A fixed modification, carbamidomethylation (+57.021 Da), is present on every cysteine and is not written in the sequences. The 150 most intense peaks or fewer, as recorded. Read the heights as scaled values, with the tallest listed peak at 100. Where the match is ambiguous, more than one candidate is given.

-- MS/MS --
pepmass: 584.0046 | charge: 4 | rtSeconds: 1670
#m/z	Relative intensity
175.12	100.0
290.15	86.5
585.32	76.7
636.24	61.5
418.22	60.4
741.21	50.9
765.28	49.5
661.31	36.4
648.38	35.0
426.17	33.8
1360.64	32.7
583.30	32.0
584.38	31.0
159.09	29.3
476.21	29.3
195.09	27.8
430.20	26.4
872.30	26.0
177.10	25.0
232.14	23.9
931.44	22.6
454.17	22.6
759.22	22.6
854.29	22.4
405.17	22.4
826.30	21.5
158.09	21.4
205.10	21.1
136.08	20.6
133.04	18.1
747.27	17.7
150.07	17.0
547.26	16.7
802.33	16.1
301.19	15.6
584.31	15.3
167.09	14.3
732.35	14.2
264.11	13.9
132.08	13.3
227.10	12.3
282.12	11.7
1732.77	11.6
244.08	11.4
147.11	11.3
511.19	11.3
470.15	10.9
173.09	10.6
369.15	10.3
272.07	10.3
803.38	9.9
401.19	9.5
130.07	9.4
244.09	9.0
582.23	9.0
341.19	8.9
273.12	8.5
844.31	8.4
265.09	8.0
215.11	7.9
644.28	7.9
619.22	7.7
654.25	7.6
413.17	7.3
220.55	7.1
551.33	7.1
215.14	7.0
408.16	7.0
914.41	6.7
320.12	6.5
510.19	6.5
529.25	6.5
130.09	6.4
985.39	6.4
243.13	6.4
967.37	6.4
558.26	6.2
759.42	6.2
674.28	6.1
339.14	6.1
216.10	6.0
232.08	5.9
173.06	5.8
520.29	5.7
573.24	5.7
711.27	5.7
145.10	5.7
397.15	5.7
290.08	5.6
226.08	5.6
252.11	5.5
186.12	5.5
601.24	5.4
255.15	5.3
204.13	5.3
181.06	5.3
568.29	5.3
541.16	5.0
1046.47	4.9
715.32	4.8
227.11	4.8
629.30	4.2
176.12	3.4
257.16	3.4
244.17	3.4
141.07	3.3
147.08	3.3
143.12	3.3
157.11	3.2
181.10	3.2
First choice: FGDSGHGAEDSRADQAANEWGR
Probability correct: 0.99
Modified residues: none | Formula: C95H137N33O37 | Monoisotopic mass: 2331.9853 Da | Explained intensity: 33% | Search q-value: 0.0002 | Source protein: Serum amyloid A protein (LOC102150143, F6ZPQ6) | Organism: Equus caballus
Matched peaks: 157.11 y(1)-18; 158.09 y(1)-17; 159.09 W immonium; 175.12 y(1); 176.12 y(1) M+1; 177.10 a(2); 205.10 b(2); 215.11 y(2)-17; 232.14 y(2); 252.11 int GHG; 264.11 int SGH-18; 282.12 int SGH; 320.12 b(3); 339.14 int SGHG; 397.15 int DSGH; 401.19 y(3)-17; 418.22 y(3); 430.20 int DSRA; 529.25 y(4)-18; 547.26 y(4); 573.24 a(6); 601.24 b(6); 644.28 b(13)^2; 661.31 y(5); 715.32 y(6)-17; 732.35 y(6); 803.38 y(7); 914.41 y(8)-17; 931.44 y(8); 1046.47 y(9); 1360.64 y(12); 1732.77 y(16)
Probable second peptide in the scan: ECCHGDLLECADDR, 3+, precursor 583.89. Ions: 290.08 b(2); 290.15 y(2); 405.17 y(3); 476.21 y(4); 636.24 y(5); 759.22 b(6); 765.28 y(6); 872.30 b(7); 985.39 b(8)

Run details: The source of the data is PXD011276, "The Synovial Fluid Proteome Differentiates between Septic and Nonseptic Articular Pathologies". Organism: Equus caballus. Conditions of this sample: material: synovial fluid; health: healthy; collection: post mortem, abattoir; extract: ProteoMiner low-abundance protein enrichment, on-bead tryptic digest. The digesting enzyme was trypsin. The data come from Q Exactive.